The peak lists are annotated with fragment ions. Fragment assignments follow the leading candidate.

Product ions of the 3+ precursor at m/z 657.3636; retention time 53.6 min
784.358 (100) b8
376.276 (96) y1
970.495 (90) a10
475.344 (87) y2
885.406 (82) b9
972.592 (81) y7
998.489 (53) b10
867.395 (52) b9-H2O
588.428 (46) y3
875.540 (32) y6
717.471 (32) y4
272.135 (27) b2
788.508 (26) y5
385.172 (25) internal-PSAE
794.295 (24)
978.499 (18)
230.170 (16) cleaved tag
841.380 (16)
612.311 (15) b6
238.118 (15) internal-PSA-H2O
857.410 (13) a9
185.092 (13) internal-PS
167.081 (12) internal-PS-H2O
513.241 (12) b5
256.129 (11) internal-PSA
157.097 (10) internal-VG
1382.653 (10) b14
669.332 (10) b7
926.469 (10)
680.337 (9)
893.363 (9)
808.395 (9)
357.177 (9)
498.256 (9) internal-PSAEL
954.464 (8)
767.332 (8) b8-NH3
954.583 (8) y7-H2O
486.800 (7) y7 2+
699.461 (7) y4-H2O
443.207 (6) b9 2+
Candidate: RDPGSVGDTIPSAELVK[+229.1629]
Est. probability: 99%
Modifications: a TMT 6/10/11-plex tag on K17
Molecular formula: C82[13C]4H145N22[15N]O29
Calculated monoisotopic mass: 1969.0683 Da
Precursor mass error: +0.3 ppm
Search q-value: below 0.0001
Protein match: Proteasome activator complex subunit 4 (Psme4, Q5SSW2)
Species: Mus musculus

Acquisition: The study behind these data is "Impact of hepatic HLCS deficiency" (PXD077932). In terms of species, the sample is from Mus musculus. Sample conditions: run type: fraction series; material: liver; genotype: Hlcs floxed; time: 24 h fasted; tmt mix: eGFP-injected control and iCre-injected Hlcs liver knockout; fraction: 21. Protease for the digest: trypsin. Instrument: Orbitrap Fusion Lumos; fragmentation: HCD.